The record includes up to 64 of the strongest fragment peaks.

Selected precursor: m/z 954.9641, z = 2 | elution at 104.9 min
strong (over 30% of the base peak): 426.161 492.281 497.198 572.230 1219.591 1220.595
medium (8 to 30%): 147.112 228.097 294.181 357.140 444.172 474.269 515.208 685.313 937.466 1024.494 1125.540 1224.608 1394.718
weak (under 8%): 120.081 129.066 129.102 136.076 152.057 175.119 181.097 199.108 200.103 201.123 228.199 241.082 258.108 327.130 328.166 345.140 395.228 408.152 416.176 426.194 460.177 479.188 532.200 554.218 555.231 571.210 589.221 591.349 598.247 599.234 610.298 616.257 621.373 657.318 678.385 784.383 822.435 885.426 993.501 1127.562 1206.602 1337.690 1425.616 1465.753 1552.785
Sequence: (+42.01)-GQESAGIVTSDGSSVPTFK [good]
Chemical formula: C81H129N21O32
Calculated mass: 1907.9113 Da
Precursor error: +1.3 ppm
Backbone bonds with an ion: 16 of 18
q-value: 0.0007
Species: Homo sapiens
Measured neutral mass: 1907.914 Da
Fragment ions:
120.081: Imm-F
129.066: AG internal
129.102: y1-H2O
147.112: y1
181.097: PT-H2O internal
199.108: PT internal
200.103: a2
201.123: VT internal
228.097: b2
258.108: QE internal
294.181: y2
327.130: QES-H2O internal
345.140: QES internal
357.140: b3
395.228: y3
416.176: a4
426.161: b4-H2O
444.172: b4
474.269: y4-H2O
492.281: y4
497.198: b5-H2O
515.208: b5
554.218: b6-H2O
572.230: b6
591.349: y5
657.318: a7
678.385: y6
685.313: b7
784.383: b8
822.435: y8
885.426: b9
937.466: y9
1024.494: y10
1125.540: y11
1206.602: y12-H2O
1224.608: y12
1337.690: y13
1394.718: y14
1465.753: y15
1552.785: y16

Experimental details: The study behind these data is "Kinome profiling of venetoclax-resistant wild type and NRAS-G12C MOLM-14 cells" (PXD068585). Organism: Homo sapiens. Recorded for this sample: strain: MOLM-14; material: cells; genotype: NRAS G12C; extract: multiplexed kinase inhibitor bead enrichment. Cleavage enzyme: trypsin. Mass spectrometer: Q Exactive HF. Fragmentation method: HCD.